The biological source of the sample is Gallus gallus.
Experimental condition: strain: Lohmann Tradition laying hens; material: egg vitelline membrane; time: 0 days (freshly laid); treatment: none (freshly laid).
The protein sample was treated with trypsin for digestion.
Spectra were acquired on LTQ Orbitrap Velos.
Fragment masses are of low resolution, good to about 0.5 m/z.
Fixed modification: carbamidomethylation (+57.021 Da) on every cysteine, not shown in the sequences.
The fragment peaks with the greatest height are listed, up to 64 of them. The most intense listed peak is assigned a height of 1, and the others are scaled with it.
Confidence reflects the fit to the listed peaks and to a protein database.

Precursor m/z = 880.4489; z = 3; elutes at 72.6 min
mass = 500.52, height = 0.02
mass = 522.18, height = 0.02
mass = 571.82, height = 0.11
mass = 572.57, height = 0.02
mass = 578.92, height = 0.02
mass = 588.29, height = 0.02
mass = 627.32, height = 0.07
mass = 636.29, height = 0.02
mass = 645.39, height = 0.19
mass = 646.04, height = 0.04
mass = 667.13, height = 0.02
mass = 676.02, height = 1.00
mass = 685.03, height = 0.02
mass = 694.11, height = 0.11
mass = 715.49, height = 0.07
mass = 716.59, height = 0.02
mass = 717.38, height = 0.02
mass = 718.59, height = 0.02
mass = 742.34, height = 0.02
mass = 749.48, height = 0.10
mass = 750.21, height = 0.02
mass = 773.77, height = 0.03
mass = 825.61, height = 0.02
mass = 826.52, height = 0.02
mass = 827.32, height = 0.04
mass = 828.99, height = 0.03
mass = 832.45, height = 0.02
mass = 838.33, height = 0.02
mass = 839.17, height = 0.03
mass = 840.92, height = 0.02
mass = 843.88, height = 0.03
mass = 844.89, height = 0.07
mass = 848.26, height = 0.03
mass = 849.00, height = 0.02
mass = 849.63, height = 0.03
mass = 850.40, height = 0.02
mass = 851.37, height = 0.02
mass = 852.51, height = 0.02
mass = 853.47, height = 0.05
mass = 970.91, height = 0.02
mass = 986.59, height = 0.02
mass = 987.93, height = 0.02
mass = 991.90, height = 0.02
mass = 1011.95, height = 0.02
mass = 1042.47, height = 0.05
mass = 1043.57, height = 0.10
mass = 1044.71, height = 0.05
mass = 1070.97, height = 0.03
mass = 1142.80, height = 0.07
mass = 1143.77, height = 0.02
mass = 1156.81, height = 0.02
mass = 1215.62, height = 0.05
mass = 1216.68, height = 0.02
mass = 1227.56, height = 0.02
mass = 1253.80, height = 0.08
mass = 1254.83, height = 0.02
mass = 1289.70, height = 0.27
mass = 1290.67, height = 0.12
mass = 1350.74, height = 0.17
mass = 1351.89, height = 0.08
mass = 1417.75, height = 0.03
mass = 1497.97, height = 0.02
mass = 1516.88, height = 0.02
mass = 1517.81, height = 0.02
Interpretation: ASNARPPSVYVFPPPTEQLNGNQR, fairly high, 90%
Mods: none | Molecular formula: C116H179N35O36 | Calculated mass: 2638.3252 Da | Error: -0.1 ppm | Bonds covered: 4 of 23 | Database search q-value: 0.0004 | Observed mass: 2638.325 Da
Fragment assignments: 676.02 is y12^2, 1289.70 is b12, 645.39 is b12^2, 1350.74 is y12, 1290.67 is b12 M+1, 571.82 is b11^2, 694.11 is b13^2, 1043.57 is b10, 749.48 is y13^2, 1253.80 is y11, 1351.89 is y12 M+1, 1142.80 is b11, 627.32 is y11^2, 1044.71 is b10 M+1, 1042.47 is y9-17, 1143.77 is b11 M+1, 1254.83 is y11 M+1